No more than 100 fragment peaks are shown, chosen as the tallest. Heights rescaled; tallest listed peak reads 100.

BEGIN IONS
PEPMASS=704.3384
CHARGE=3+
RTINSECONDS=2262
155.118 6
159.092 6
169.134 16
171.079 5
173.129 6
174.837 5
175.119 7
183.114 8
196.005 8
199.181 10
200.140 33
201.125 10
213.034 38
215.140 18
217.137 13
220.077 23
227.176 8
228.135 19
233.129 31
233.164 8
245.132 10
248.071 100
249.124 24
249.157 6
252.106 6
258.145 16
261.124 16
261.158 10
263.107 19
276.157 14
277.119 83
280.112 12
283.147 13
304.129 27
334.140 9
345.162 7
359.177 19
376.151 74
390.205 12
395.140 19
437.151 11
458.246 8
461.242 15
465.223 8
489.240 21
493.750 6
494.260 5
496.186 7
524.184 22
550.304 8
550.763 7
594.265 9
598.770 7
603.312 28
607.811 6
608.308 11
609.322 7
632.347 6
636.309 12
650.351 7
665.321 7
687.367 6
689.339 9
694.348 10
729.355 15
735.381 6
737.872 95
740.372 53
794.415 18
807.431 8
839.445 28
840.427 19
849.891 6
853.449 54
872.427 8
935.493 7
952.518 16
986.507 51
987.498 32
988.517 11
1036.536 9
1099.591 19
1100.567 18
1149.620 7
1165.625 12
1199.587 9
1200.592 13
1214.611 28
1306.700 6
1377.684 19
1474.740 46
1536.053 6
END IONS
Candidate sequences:
#1 SC[+57.0215]FEIPYDIFVHNNVEK, probability 99%
Calculated mass: 2109.9830 Da | Precursor error: +4.9 ppm | Explained intensity: 47% | Residues the ladder does not order: S1-C2, N13-V15, E16-K17
What each peak is: y2 276.157, y5 603.312, y6 740.372, y7 839.445, y8 986.507, y9 1099.591, y9^2 550.304, y10 1214.611, y10^2 607.811, y11 1377.684, y11^2 689.339, y12 1474.740, y12^2 737.872, y13^2 794.415, b2 248.071, b3 395.140, b4 524.184, y2-18 258.145, y12-17^2 729.355, a2 220.077, a4 496.186, int PYD 376.151, int FEI 390.205, int C[+57.0215]FE 437.151, int VHNN 465.223, int IPYD 489.240, int PYDIF 636.309

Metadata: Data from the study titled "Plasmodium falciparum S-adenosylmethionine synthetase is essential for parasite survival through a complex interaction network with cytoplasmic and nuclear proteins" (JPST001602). The sample: organism: Plasmodium falciparum; strain: NF54; extract: streptavidin pull-down of biotinylated proteins; method: nanoLC-MS/MS Orbitrap Exploris 480 DDA positive mode. The proteins had been digested by trypsin. Method used for fragmentation: HCD.